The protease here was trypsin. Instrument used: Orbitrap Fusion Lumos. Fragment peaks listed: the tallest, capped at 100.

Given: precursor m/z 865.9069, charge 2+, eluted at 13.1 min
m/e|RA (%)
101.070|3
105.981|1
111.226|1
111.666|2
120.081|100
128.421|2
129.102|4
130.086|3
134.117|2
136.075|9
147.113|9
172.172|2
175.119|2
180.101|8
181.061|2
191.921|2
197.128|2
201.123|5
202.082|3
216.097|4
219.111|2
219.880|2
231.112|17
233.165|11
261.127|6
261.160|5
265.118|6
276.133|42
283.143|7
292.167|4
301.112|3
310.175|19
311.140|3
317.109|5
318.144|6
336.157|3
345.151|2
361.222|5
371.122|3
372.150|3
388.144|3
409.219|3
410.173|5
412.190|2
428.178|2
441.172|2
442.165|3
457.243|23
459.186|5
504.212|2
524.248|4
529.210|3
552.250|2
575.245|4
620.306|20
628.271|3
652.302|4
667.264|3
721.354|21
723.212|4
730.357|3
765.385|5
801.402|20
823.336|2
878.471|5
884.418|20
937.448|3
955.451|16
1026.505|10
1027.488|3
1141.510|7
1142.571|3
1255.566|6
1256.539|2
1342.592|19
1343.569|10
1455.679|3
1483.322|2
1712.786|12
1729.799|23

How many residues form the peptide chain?
Residues: 15.

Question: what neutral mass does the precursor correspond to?
Taking the proton mass 1.00728 off the m/z and then multiplying by 2 gives 1729.799 Da.

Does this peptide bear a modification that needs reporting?
No, none to report.

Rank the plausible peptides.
{"GAFLSNDAAYTYFYK": 0.99}

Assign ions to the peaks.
[(101.070, "a2"), (120.081, "imm(F)"), (129.102, "y1-H2O"), (130.086, "y1-NH3"), (136.075, "imm(Y)"), (147.113, "y1"), (201.123, "LS internal"), (202.082, "SN internal"), (219.111, "AF internal"), (233.165, "FL-CO internal"), (261.160, "FL internal"), (265.118, "YT internal"), (276.133, "b3"), (283.143, "YF-CO internal"), (292.167, "y2-H2O"), (301.112, "NDA internal"), (310.175, "y2"), (311.140, "YF internal"), (317.109, "SND internal"), (318.144, "AYT-H2O internal"), (336.157, "AYT internal"), (372.150, "NDAA internal"), (388.144, "SNDA internal"), (410.173, "YTY-H2O internal"), (428.178, "YTY internal"), (457.243, "y3"), (575.245, "YTYF internal"), (620.306, "y4"), (721.354, "y5"), (884.418, "y6"), (937.448, "y7-H2O"), (955.451, "y7"), (1141.510, "y9"), (1255.566, "y10"), (1342.592, "y11"), (1455.679, "y12")]